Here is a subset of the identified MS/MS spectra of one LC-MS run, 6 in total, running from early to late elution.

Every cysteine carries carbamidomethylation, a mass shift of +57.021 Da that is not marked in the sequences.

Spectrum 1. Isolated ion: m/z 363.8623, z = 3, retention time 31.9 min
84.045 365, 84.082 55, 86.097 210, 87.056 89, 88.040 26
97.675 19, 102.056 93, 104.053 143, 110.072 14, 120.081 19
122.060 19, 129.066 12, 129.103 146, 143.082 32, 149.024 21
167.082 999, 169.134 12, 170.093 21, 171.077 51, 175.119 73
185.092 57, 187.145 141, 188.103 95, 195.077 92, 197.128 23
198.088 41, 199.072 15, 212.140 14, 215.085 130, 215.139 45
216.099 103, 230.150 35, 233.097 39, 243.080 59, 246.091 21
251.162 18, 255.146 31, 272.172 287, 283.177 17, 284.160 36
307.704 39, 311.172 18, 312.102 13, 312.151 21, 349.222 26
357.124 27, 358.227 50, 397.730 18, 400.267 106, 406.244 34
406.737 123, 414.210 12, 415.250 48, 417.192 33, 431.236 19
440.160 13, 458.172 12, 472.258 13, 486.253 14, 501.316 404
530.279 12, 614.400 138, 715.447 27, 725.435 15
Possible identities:
1) EMNTLTKPR [0.99]
Modified residues: none | Elemental formula: C45H80N14O15S | Stretches of unproven order: E1-M2
Peak assignments: 501.316: y4; 84.045: Imm-E-18; 272.172: y2; 86.097: Imm-L/I; 104.053: Imm-M; 187.145: int. TL-28; 614.400: y5; 406.737: y7-17(2+); 400.267: y3; 216.099: int. NT; 188.103: int. NT-28; 102.056: a1; 87.056: Imm-N; 175.119: y1; 243.080: b2-18; 84.082: Imm-K-17; 358.227: y6(2+); 415.250: y7(2+); 215.139: int. TL; 198.088: int. NT-18; 233.097: a2; 307.704: y5(2+); 230.150: int. TK; 406.244: y7-18(2+); 255.146: y2-17; 357.124: b3-18; 715.447: y6; 349.222: y6-18(2+); 197.128: int. TL-18; 246.091: int. MN; 251.162: y4(2+); 212.140: int. TK-18; 472.258: y8-17(2+); 458.172: b4-18

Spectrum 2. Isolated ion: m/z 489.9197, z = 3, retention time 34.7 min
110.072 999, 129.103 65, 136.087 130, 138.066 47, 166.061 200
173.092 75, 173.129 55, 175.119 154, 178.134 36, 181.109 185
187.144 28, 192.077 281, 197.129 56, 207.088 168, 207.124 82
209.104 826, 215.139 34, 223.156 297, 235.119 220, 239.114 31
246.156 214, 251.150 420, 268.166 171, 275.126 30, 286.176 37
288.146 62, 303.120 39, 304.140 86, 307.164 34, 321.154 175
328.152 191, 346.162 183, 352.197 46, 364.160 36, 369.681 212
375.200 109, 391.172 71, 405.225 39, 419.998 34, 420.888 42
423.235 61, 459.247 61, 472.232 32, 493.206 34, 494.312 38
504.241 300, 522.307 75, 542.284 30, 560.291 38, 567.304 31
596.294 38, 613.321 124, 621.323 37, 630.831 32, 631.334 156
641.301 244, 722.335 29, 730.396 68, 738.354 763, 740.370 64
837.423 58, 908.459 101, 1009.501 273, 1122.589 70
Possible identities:
1) AHHLTAVPHEEAR [0.99]
Modified residues: none | Elemental formula: C63H98N22O19 | Stretches of unproven order: A1-H2
Peak assignments: 110.072: Imm-H; 209.104: b2; 738.354: y6; 251.150: int. HL; 504.241: y4; 223.156: int. HL-28; 1009.501: y9; 641.301: y5; 235.119: int. PH; 246.156: y2; 369.681: y6(2+); 328.152: b3-18; 181.109: a2; 346.162: b3; 321.154: y5(2+); 268.166: int. AVP; 631.334: b6; 175.119: y1; 613.321: b6-18; 375.200: y3; 908.459: y8; 207.124: int. PH-28; 173.092: int. TA; 1122.589: y10; 730.396: b7; 423.235: int. HLTA; 459.247: b4; 837.423: y7; 197.129: int. VP; 352.197: int. HLT; 405.225: b8-18(2+); 560.291: b5; 286.176: int. LTA; 621.323: y11-18(2+); 364.160: int. PHE; 493.206: int. PHEE; 215.139: int. LT; 307.164: b6-18(2+); 275.126: int. HH; 542.284: b5-18; 187.144: int. LT-28

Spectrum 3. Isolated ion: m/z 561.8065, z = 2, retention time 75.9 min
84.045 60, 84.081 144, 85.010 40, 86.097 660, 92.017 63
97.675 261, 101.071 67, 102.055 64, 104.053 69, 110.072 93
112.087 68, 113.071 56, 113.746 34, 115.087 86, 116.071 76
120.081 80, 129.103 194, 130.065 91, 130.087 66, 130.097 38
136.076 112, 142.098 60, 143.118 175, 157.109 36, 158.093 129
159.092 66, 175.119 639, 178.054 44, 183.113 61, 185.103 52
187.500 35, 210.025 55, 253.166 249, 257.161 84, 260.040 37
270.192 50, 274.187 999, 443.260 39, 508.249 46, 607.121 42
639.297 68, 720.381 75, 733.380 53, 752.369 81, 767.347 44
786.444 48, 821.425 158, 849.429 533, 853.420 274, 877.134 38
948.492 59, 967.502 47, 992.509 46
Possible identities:
1) IRTYWEVR [0.99]
Modified residues: none | Elemental formula: C52H79N15O13 | Stretches of unproven order: I1-R2, Y4-W5
Peak assignments: 274.187: y2; 86.097: Imm-L/I; 175.119: y1; 849.429: b6; 853.420: y6; 253.166: b2-17; 821.425: a6; 158.093: y1-17; 136.076: Imm-Y; 257.161: y2-17; 752.369: y5; 720.381: b5; 112.087: Imm-R-17; 159.092: Imm-W; 102.055: Imm-E; 84.045: Imm-E-18; 948.492: b7; 270.192: b2; 157.109: y1-18

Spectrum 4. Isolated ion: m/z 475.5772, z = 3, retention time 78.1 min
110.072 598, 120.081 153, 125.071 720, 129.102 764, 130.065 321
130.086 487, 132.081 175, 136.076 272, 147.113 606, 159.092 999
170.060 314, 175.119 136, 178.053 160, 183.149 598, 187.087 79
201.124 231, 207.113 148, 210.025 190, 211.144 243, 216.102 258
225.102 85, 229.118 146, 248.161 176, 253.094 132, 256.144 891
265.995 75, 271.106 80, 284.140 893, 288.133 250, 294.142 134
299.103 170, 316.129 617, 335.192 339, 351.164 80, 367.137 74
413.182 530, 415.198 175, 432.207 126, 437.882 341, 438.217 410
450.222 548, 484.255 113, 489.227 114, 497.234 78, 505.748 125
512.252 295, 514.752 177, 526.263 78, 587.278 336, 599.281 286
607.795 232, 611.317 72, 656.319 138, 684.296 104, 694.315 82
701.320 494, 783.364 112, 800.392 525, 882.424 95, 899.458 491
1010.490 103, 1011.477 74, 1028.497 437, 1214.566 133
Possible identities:
1) LPWEVVNHDSTK [0.99]
Modified residues: none | Elemental formula: C64H97N17O20 | Stretches of unproven order: none
Peak assignments: 159.092: y3-18(2+); 284.140: int. PW; 256.144: int. PW-28; 129.102: y1-18; 316.129: int. WE; 147.113: y1; 110.072: Imm-H; 183.149: a2; 450.222: y4; 413.182: int. PWE; 800.392: y7; 701.320: y6; 899.458: y8; 130.086: y1-17; 1028.497: y9; 438.217: y11(3+)+i; 437.882: y11(3+); 335.192: y3; 587.278: y5; 512.252: int. PWEV; 599.281: y10-17(2+); 288.133: int. WE-28; 211.144: b2; 607.795: y10(2+); 201.124: int. EV-28; 514.752: y9(2+); 248.161: y2; 415.198: int. WEV; 229.118: int. EV; 656.319: y11(2+); 294.142: y5(2+); 1214.566: y10; 253.094: int. HD; 432.207: y4-18; 505.748: y9-18(2+); 783.364: y7-17; 684.296: y6-17; 1010.490: y9-18; 882.424: y8-17; 351.164: y6(2+); 526.263: b4; 1011.477: y9-17; 367.137: int. NHD; 611.317: int. PWEVV

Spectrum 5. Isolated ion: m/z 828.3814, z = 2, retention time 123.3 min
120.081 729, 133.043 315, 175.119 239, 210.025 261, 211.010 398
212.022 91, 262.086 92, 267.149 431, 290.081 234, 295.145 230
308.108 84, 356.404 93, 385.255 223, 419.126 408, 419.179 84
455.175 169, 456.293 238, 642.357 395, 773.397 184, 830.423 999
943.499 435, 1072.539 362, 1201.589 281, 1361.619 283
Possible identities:
1) FFCEELGMGEAPLR [0.99]
Modified residues: only the fixed ones | Elemental formula: C73H110N18O22S2 | Stretches of unproven order: G9-E10, P12-L13
Peak assignments: 830.423: y8; 120.081: Imm-F; 943.499: y9; 267.149: a2; 419.126: int. CEE; 642.357: y6; 1072.539: y10; 133.043: Imm-C(cam); 1361.619: y12; 1201.589: y11; 175.119: y1; 456.293: y4; 290.081: int. CE; 295.145: b2; 385.255: y3; 773.397: y7; 455.175: b3; 262.086: int. CE-28; 308.108: int. FC

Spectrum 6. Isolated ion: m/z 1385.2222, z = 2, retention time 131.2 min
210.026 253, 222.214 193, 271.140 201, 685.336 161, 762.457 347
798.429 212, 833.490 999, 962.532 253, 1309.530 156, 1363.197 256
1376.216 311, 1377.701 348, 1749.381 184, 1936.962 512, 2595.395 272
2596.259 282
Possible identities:
1) AAQWVELLSSAHQTREEAPLTYLR [0.90]
Modified residues: none | Elemental formula: C123H193N35O38 | Stretches of unproven order: A1-Q3, W4-E6, L8-E16, P19-R24
Peak assignments: 833.490: y7; 1936.962: b17; 762.457: y6; 1376.216: parent-18(2+); 962.532: y8; 798.429: b7; 271.140: b3; 685.336: b6

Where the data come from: Organisms in this study: Leishmania tarentolae and Trypanosoma cruzi cruzi. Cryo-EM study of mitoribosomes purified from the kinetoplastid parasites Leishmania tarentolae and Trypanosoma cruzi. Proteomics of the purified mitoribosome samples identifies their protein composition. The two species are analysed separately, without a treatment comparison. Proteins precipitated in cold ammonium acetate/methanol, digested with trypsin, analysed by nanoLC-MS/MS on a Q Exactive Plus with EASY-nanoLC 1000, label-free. The digesting enzyme was trypsin. Fragmentation type: HCD.